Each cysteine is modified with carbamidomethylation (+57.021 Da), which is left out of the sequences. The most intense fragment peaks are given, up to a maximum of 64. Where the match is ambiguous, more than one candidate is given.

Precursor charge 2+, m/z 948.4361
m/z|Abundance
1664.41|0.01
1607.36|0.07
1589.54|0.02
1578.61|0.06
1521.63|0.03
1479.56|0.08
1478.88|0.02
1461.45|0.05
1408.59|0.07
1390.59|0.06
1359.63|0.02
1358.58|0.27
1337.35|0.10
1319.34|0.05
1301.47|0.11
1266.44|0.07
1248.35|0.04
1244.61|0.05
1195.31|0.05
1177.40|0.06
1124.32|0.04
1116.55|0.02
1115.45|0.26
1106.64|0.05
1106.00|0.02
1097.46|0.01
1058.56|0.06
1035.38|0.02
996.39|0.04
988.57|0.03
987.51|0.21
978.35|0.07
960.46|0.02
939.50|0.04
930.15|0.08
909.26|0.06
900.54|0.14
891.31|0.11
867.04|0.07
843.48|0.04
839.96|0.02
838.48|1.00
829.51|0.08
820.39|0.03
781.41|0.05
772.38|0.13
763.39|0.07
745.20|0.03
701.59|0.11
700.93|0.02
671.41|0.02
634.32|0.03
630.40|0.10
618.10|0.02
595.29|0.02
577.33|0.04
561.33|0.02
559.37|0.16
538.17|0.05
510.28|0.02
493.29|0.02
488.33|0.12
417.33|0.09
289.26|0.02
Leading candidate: YGPGYGGEGASGAAAAAAGAGGR
Certainty: 0.99
PTMs: none | Theoretical neutral mass: 1894.8558 Da | Mass error: +1.0 ppm | Bonds covered: 18 of 22 | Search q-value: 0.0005 | From protein: Major ampullate spidroin 3C variant 1 (MaSp3C1, A0A8X6USJ2) | Protein's organism: Nephila pilipes | Precursor neutral mass: 1894.858 Da | Cleavage: one end was not made by the enzyme
Peak annotations:
| m/z | ion |
|---|---|
| 838.48 | b_9 or y_21²⁺ |
| 1358.58 | y_18 |
| 1115.45 | y_15 |
| 987.51 | y_13 |
| 559.37 | y_7 |
| 900.54 | y_12 |
| 772.38 | y_10 |
| 488.33 | y_6 |
| 701.59 | y_9 |
| 891.31 | b_10-H2O |
| 1301.47 | y_17 |
| 1337.35 | b_16 |
| 630.40 | y_8 |
| 417.33 | y_5 |
| 829.51 | y_21-H2O²⁺ |
| 1479.56 | b_18 |
| 978.35 | b_11-H2O |
| 1266.44 | b_15 |
| 1408.59 | b_17 |
| 867.04 | y_22²⁺ |
| 763.39 | b_8-H2O |
| 1390.59 | b_17-H2O |
| 1058.56 | y_14 |
| 1177.40 | b_14-H2O |
| 909.26 | b_10 |
| 1578.61 | y_20 |
| 1244.61 | y_16 |
| 781.41 | b_8 |
| 1106.64 | b_13-H2O |
| 1195.31 | b_14 |
| 538.17 | b_5 |
| 939.50 | prec-H2O²⁺ |
| 1124.32 | b_13 |
| 843.48 | y_11 |
| 577.33 | b_6-H2O |
| 996.39 | b_11 |
| 820.39 | b_9-H2O |
| 1521.63 | y_19 |
| 634.32 | b_7-H2O |
| 988.57 | y_13 M+1 |
| 1116.55 | y_15 M+1 |
| 510.28 | a_5 |
| 1359.63 | y_18 M+1 |
| 595.29 | b_6 |
| 289.26 | y_3 |
| 1035.38 | b_12-H2O |

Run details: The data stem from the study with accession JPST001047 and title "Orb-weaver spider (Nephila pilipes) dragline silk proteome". The sample comes from Nephila pilipes. The sample: material: dragline silk. Protease for the digest: trypsin. Acquisition instrument: LTQ Orbitrap. The fragment scans are low resolution (about ±0.5 m/z).